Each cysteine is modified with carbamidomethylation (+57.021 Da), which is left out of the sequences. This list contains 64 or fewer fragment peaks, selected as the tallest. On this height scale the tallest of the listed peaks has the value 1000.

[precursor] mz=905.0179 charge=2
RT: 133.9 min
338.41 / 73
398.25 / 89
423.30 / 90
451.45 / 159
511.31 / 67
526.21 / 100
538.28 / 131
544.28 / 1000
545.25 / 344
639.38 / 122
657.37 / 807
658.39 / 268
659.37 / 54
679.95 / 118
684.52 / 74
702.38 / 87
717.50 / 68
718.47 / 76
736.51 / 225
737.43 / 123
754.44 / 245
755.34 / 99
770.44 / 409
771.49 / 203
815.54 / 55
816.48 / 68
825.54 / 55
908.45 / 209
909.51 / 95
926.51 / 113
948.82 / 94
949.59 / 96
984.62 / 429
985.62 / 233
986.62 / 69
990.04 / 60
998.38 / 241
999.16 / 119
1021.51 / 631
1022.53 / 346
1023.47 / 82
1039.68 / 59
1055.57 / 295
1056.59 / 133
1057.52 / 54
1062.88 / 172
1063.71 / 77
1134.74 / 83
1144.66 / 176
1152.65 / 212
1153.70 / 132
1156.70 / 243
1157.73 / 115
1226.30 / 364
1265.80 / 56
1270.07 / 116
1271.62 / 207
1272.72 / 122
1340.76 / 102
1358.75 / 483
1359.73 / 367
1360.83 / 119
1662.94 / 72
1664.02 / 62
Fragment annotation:
m/z 338.41: b3+
m/z 423.30: a4+
m/z 451.45: b4+
m/z 526.21: y4-H2O+
m/z 538.28: b5+
m/z 544.28: y4+
m/z 545.25: y4+ M+1
m/z 639.38: y5-H2O+
m/z 657.37: y5+
m/z 658.39: y5+ M+1
m/z 679.95: y12++
m/z 736.51: y13++ or b7-H2O+
m/z 754.44: b7+
m/z 755.34: b7+ M+1
m/z 770.44: y6+
m/z 771.49: y6+ M+1
m/z 825.54: b8+
m/z 908.45: b9-H2O+
m/z 926.51: b9+
m/z 984.62: y8+
m/z 985.62: y8+ M+1
m/z 1021.51: b10-H2O+
m/z 1022.53: b10-H2O+ M+1
m/z 1039.68: b10+
m/z 1055.57: y9+
m/z 1056.59: y9+ M+1
m/z 1134.74: b11-H2O+
m/z 1152.65: b11+
m/z 1153.70: b11+ M+1
m/z 1156.70: y10+
m/z 1157.73: y10+ M+1
m/z 1265.80: b12+
m/z 1271.62: y11+
m/z 1272.72: y11+ M+1
m/z 1340.76: y12-H2O+
m/z 1358.75: y12+
m/z 1359.73: y12+ M+1
m/z 1662.94: b15+
m/z 1664.02: b15+ M+1
Candidate sequences:
* (pyro)-QLLISDTATLILPYHK (low, 50%)
* (pyro)-QLLISDTATIILPYHK (low, 50%)

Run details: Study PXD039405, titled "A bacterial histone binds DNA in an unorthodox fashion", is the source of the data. Recorded for this sample: organism: Bdellovibrio bacteriovorus; material: cells; extract: sucrose gradient top fraction (soluble cytosolic proteins); method: LTQ Orbitrap Velos, CID, 120 min stepped gradient. Digest: trypsin. The data were collected using CID fragmentation. MS2 resolution: low (0.5 m/z tolerance).